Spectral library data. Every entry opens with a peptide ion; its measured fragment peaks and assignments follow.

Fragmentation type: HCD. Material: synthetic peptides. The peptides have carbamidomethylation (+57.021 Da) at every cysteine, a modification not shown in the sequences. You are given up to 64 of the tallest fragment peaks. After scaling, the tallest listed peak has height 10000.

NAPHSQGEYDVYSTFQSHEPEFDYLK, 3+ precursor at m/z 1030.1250
[
110.071(1924) (H immonium)
120.080(1377) (F immonium)
129.102(2639) (y(1)-H2O+)
130.086(1672) (y(1)-NH3+)
136.076(6580) (Y immonium)
147.113(3863) (y(1)+)
158.092(1498) (a(2)+)
166.061(1093)
186.087(1382) (b(2)+)
207.123(1331) (internal PH-CO)
225.098(1209) (internal HS)
235.119(6223) (internal PH)
260.197(2721) (y(2)+)
283.140(1533) (b(3)+)
322.150(822) (internal PHS)
354.140(805) (internal SHE)
420.200(1820) (b(4)+)
423.259(3089) (y(3)+)
450.212(912) (internal PHSQ)
489.200(1162) (internal PEFD)
507.228(1607) (b(5)+)
538.285(1118) (y(4)+)
550.227(2336) (b(10)++)
632.793(908) (y(10)++)
635.289(1150) (b(6)+)
652.263(1002) (internal PEFDY)
685.357(1199) (y(5)+)
765.351(864)
821.354(928) (b(8)+)
864.902(1068)
911.450(10000) (y(7)+)
914.364(1973)
930.411(993)
936.087(1019)
945.934(893) (y(15)++)
962.423(1320)
968.435(3879) (y(24)+++)
984.415(840) (b(9)+)
995.451(1083) (y(16)++)
996.916(1420)
1013.427(1696)
1014.444(834)
1021.493(1384)
1024.456(1051) (prec-NH3+++)
1040.491(2701) (y(8)+)
1041.481(1123)
1089.953(1621)
1099.454(2212) (b(10)+)
1177.556(2108) (y(9)+)
1198.505(2508) (b(11)+)
1227.540(1271) (y(20)++)
1241.015(1245)
1241.526(2204)
1264.589(3283) (y(10)+)
1323.049(817)
1326.582(1020) (y(22)-NH3++)
1333.562(1326) (b(23)++)
1335.089(1814) (y(22)++)
1336.072(1995)
1361.593(1017) (b(12)+)
1375.615(870) (y(11)-NH3+)
1404.626(1091)
1468.576(842)
1727.773(1214) (y(14)+)
]
Match probability: 99%